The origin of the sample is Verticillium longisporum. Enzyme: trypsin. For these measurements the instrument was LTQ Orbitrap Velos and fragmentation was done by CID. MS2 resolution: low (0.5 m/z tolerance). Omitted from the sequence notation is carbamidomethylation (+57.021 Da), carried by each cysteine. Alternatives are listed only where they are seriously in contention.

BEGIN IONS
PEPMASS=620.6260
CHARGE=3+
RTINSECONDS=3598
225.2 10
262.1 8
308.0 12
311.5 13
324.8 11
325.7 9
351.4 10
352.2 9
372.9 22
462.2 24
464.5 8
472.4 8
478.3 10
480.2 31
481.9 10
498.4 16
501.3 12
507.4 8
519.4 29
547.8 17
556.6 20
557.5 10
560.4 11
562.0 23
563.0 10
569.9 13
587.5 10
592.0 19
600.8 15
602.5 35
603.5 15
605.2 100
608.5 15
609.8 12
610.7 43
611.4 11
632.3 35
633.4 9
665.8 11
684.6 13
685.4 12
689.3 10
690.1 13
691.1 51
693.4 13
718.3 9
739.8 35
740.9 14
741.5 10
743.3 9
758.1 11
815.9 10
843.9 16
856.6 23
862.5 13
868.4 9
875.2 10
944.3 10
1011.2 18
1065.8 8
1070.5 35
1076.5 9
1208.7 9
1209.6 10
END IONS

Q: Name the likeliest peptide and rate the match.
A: {"(pyro)-QGPLTNPVCDYLGWEK": "99%"}

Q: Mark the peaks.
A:
- 462.2: y3
- 480.2: b5
- 519.4: y4
- 632.3: y5
- 633.4: y5 iso1
- 691.1: y11(2+)
- 741.5: y12(2+)
- 875.2: y15(2+)
- 1070.5: y8

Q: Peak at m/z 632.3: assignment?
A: For m/z 632.3, the assignment is y5: the last 5 residues (LGWEK), charge 1+.